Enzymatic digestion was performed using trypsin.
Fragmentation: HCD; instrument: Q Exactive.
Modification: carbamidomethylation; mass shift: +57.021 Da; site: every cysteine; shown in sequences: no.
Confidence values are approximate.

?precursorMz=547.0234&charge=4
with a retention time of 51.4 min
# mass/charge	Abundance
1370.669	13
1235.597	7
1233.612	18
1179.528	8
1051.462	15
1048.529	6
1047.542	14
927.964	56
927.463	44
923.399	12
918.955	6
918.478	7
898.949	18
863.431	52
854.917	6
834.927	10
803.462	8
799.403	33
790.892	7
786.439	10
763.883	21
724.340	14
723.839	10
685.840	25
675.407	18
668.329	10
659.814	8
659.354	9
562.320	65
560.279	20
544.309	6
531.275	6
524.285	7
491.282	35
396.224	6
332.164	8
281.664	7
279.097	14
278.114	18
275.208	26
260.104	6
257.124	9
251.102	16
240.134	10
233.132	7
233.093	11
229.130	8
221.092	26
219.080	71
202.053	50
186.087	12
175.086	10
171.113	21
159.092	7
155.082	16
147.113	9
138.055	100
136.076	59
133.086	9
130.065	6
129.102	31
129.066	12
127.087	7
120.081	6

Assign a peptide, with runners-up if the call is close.
AM[Oxidation]IGAGAAGVHWEDQLASEKK
Chance of being right: 0.99
Competing matches: none found

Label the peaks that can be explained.
129.066 internal-GA, 129.102 y1-H2O, 147.113 y1, 155.082 b2-CH4SO, 159.092 W immonium, 171.113 internal-IG, 186.087 internal-GAG, 219.080 b2, 257.124 internal-GAGA, 275.208 y2, 281.664 y5^2+, 332.164 b3, 396.224 b5-CH4SO, 491.282 y4, 524.285 b7-CH4SO, 544.309 y5-H2O, 562.320 y5, 675.407 y6, 685.840 y11^2+, 763.883 y13^2+, 786.439 y7-NH3, 790.892 y14-NH3^2+, 799.403 y14^2+, 803.462 y7, 834.927 y15^2+, 854.917 y16-NH3^2+, 863.431 y16^2+, 898.949 y17^2+, 918.955 y18-NH3^2+, 927.463 y18^2+, 927.964 y18^2+ iso1, 1047.542 y9, 1233.612 y10, 1370.669 y11